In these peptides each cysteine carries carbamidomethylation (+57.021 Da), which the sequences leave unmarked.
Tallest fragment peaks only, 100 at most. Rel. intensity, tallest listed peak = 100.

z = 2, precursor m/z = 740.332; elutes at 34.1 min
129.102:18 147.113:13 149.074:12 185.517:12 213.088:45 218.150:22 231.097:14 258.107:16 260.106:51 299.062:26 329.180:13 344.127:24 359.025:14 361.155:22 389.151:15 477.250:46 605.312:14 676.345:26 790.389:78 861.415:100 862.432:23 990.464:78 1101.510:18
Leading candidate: ETMQEAGQQMQAK
Confidence: very high, 99%
Theoretical neutral mass: 1478.6494 Da | Explained intensity: 84% | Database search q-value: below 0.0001 | Organism: Solanum lycopersicum
Peak assignments:
147.113: y1
218.150: y2
477.250: y4
605.312: y5
790.389: y7
861.415: y8
990.464: y9
231.097: b2
129.102: y1-18
329.180: y3-17
1101.510: y10-17
213.088: b2-18
344.127: b3-18
258.107: internal-QE
260.106: internal-MQ
361.155: internal-TMQ
389.151: internal-MQE

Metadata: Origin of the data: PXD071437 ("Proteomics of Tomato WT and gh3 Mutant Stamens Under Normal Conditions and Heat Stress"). organism=Solanum lycopersicum. Sample details: strain: Micro-Tom; material: stamens from 10 mm floral buds. The protease used was trypsin. Acquisition instrument: Q Exactive.